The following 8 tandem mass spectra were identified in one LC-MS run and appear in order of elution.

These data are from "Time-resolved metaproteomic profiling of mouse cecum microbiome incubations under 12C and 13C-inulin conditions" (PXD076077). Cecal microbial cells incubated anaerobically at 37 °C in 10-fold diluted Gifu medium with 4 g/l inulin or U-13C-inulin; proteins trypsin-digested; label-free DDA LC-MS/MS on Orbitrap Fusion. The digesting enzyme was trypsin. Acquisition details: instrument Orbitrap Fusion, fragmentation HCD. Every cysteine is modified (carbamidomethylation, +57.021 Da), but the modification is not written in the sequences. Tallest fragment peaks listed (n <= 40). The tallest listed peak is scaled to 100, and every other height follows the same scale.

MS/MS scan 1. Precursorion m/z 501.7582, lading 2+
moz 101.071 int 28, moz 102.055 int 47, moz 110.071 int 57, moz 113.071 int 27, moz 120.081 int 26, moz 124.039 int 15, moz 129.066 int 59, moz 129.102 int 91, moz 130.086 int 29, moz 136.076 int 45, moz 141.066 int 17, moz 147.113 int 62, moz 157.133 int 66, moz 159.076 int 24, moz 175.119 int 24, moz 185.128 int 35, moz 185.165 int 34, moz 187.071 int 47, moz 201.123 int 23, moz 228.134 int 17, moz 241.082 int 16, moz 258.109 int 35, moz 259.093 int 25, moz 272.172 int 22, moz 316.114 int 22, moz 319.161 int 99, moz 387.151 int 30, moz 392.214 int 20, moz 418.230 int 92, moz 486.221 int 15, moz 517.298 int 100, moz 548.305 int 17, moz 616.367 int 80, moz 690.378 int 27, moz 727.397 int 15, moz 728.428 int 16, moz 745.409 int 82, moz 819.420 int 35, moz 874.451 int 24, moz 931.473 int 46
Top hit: AGEEVVVGDK [99%]
Peak annotations:
mz,ion
147.11,y1
319.16,y3
418.23,y4
517.30,y5
616.37,y6
745.41,y7
874.45,y8
931.47,y9
129.07,b2
258.11,b3
387.15,b4
486.22,b5
129.10,y1-H2O
130.09,y1-NH3
727.40,y7-H2O
101.07,a2
159.08,int(GE-CO)
187.07,int(GE)
241.08,int(EE-H2O)
259.09,int(EE)
316.11,int(GEE)
102.06,imm. E

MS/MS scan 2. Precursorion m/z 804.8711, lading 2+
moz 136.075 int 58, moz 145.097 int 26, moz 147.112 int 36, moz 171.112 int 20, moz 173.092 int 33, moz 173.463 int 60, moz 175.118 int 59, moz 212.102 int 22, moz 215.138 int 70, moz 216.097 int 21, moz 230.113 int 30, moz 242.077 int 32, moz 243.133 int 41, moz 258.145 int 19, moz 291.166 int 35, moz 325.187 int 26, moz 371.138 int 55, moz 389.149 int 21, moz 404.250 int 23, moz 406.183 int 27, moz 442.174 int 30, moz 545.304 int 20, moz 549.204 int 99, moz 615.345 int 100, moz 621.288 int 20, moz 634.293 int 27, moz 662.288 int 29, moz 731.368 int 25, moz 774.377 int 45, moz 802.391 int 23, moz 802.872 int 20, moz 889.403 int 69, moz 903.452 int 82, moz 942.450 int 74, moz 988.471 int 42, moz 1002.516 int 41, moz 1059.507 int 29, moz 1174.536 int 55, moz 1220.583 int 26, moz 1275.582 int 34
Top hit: EMQAM[Oxidation]VTAADQELR [99%]
Peak annotations:
mz,ion
175.12,y1
545.30,y4
731.37,y6
802.39,y7
903.45,y8
1002.52,y9
1220.58,y11
389.15,b3
371.14,b3-H2O
442.17,b4-H2O

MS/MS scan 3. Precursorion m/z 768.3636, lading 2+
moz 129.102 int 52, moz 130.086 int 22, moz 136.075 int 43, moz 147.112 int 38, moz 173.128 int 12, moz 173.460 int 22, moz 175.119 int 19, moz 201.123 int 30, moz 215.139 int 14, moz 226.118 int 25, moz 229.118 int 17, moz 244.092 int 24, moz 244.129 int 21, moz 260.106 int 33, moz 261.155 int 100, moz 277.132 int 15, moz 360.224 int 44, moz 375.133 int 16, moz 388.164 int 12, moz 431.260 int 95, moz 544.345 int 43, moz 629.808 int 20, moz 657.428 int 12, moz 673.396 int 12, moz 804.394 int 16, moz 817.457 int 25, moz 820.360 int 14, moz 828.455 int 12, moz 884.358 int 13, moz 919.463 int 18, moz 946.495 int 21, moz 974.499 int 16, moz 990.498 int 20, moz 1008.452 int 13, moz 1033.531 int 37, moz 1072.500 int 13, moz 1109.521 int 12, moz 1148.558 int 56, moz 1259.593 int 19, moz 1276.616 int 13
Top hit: AGMQDSECIIAVNK [99%]
Peak annotations:
mz,ion
147.11,y1
261.16,y2
360.22,y3
431.26,y4
544.35,y5
657.43,y6
817.46,y7
946.50,y8
1033.53,y9
1148.56,y10
1276.62,y11
260.11,b3
388.16,b4
129.10,y1-H2O
130.09,y1-NH3
244.13,y2-NH3
1259.59,y11-NH3
629.81,y11-H2O++
244.09,int(QD)
375.13,int(MQD)

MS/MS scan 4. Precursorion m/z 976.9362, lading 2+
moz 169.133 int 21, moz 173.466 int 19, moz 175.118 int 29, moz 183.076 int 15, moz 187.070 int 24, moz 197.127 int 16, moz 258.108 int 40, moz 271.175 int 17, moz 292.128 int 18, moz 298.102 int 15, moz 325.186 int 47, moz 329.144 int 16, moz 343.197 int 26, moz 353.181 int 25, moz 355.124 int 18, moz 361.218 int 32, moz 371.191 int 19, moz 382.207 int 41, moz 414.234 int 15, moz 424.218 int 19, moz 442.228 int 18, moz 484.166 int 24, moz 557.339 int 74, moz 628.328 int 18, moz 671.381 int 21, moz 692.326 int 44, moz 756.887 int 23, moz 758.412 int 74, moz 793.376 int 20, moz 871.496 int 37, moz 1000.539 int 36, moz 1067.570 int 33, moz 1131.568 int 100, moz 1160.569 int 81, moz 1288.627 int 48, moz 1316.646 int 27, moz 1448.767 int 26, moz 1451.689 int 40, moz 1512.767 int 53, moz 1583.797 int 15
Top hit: EDAGEYQCEISNPVSVR [99%]
Peak annotations:
mz,ion
175.12,y1
361.22,y3
557.34,y5
671.38,y6
758.41,y7
871.50,y8
1000.54,y9
1160.57,y10
1288.63,y11
1451.69,y12
298.10,b3-H2O
355.12,b4-H2O
484.17,b5-H2O
169.13,int(PV-CO)
187.07,int(DA)
197.13,int(PV)
292.13,int(YQ)
Apparently also in the isolation window: EAGIAPVGQPQITPVSM[Oxidation]DK, charge 2, m/z 977.50; its peaks: b3 258.11, b4 371.19, b5 442.23, y6 692.33, y7 793.38, y10 1131.57, y12 1316.65, y14 1512.77, y15 1583.80

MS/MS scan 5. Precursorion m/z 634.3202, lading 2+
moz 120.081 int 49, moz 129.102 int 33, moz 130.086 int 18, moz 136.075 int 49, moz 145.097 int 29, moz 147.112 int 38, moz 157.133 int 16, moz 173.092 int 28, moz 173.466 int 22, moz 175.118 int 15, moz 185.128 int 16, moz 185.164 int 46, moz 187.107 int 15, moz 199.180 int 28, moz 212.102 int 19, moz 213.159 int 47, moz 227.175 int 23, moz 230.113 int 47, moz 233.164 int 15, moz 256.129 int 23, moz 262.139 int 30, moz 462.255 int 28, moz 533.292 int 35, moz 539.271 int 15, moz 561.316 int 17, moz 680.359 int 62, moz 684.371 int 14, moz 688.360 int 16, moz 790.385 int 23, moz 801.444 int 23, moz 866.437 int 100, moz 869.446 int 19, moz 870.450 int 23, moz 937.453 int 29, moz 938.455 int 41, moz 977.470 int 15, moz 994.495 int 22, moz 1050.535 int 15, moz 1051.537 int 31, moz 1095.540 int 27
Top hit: ATTQWFASIDK [99%]
Peak annotations:
mz,ion
147.11,y1
262.14,y2
462.26,y4
533.29,y5
680.36,y6
866.44,y7
994.50,y8
1095.54,y9
173.09,b2
129.10,y1-H2O
130.09,y1-NH3
977.47,y8-NH3
539.27,y9-H2O++
256.13,b3-H2O
145.10,a2
212.10,int(TQ-H2O)
230.11,int(TQ)
120.08,imm. F

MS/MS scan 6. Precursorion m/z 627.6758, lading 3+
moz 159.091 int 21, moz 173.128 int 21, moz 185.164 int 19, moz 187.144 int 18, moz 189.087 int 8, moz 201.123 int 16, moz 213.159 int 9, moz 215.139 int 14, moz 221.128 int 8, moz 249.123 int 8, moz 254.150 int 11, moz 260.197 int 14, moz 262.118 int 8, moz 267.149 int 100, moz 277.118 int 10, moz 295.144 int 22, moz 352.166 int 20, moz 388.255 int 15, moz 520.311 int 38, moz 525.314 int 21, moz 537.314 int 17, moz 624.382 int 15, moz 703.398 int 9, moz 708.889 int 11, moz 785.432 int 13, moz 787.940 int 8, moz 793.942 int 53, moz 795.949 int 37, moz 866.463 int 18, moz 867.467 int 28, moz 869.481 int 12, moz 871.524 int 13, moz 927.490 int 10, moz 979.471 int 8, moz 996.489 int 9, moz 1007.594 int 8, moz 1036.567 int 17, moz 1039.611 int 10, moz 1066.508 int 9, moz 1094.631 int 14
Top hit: FFGLANHSGLNVVHGALK [99%]
Peak annotations:
mz,ion
260.20,y2
388.26,y4
525.31,y5
624.38,y6
1007.59,y10
1094.63,y11
708.89,y14++
793.94,y16++
867.47,y17++
295.14,b2
352.17,b3
785.43,y16-NH3++
267.15,a2

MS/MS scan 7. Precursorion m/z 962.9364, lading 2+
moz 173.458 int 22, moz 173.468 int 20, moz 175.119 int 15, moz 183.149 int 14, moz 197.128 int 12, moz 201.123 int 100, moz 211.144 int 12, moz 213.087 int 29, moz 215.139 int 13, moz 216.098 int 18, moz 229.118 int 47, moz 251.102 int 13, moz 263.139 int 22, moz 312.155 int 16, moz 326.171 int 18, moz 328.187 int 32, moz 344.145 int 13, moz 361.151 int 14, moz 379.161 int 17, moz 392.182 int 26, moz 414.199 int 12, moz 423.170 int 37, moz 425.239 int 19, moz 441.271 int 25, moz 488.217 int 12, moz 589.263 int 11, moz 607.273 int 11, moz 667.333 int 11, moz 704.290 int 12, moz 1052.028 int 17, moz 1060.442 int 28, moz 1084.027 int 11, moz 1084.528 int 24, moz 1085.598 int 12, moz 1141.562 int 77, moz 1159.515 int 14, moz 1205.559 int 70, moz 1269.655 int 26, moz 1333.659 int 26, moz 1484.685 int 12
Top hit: EVPDPDLVGMFYDDANK [90%]
Peak annotations:
mz,ion
1060.44,y9
1159.52,y10
1484.69,y13
229.12,b2
326.17,b3
201.12,a2
312.16,int(VPD)
328.19,int(DLV)
425.24,int(PDLV)
Apparently also in the isolation window: DIYSQISGYDNALIKPLGETGSGQGM[Oxidation]R, charge 3, m/z 962.80; its peaks: y1 175.12, b3 392.18, b5 607.27, y12 1205.56, y13 1333.66

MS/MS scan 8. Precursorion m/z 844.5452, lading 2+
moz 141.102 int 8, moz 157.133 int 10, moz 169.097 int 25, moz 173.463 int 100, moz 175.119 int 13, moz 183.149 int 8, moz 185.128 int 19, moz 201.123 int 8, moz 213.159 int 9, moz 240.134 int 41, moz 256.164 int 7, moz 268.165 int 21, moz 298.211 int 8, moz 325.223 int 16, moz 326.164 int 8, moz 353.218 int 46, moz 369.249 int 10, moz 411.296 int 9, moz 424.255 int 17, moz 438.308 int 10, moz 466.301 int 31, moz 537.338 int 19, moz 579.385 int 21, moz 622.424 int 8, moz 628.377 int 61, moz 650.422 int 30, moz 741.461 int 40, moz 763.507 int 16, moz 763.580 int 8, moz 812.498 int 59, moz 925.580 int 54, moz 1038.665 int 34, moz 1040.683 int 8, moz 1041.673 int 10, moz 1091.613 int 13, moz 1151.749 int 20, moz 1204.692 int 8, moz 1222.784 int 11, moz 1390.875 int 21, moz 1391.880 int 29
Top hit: IAIPAALLLAIPASVVR [99%]
Peak annotations:
mz,ion
175.12,y1
628.38,y6
741.46,y7
812.50,y8
925.58,y9
1038.67,y10
1151.75,y11
1222.78,y12
1390.88,y14
185.13,b2
298.21,b3
466.30,b5
537.34,b6
650.42,b7
763.51,b8
157.13,a2
438.31,a5
622.42,a7
141.10,int(PA-CO)
169.10,int(PA)
240.13,int(PAA)
256.16,int(AAL)
353.22,int(AIPA)
369.25,int(AALL)
411.30,int(ALLL)
579.39,int(PAALLL)
1391.88,y14 13C